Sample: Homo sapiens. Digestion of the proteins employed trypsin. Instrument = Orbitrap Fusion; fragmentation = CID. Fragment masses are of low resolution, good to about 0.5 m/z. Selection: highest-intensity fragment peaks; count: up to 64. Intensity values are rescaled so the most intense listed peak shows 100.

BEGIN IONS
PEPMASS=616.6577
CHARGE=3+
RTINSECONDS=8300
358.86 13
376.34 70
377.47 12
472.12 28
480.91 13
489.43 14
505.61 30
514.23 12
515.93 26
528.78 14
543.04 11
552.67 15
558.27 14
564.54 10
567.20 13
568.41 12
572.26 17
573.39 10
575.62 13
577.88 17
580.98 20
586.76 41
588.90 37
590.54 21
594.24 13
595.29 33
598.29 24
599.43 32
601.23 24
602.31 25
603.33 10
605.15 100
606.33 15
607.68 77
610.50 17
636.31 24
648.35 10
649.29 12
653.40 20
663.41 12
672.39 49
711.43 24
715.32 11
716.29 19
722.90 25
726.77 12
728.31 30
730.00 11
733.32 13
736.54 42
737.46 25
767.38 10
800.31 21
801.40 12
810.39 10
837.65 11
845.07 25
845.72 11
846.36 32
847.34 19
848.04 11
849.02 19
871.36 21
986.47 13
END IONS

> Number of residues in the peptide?
Residue count: 11.

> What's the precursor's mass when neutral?
Subtract 1.00728 from the m/z and multiply the result by 3: 1846.951 Da.

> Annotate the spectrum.
376.34 (y1); 733.32 (y4); 489.43 (y6 2+); 598.29 (y8 2+); 653.40 (b3); 800.31 (b4); 871.36 (b5); 986.47 (b6); 558.27 (b7 2+); 672.39 (b9 2+); 377.47 (y1 isotope); 801.40 (b4 isotope)

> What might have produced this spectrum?
[TMT6plex]-LFYFADENNEK[TMT6plex]
Est. probability: 0.99

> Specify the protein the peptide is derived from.
Translocating chain-associated membrane protein 2 (TRAM2, Q15035), residues 233 to 243.

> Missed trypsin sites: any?
No.

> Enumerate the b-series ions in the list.
b3, b4, b5, b6, b7 and b9.

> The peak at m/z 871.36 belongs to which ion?
m/z 871.36 is labelled b5, which refers to the first 5 residues (LFYFA), charge 1+.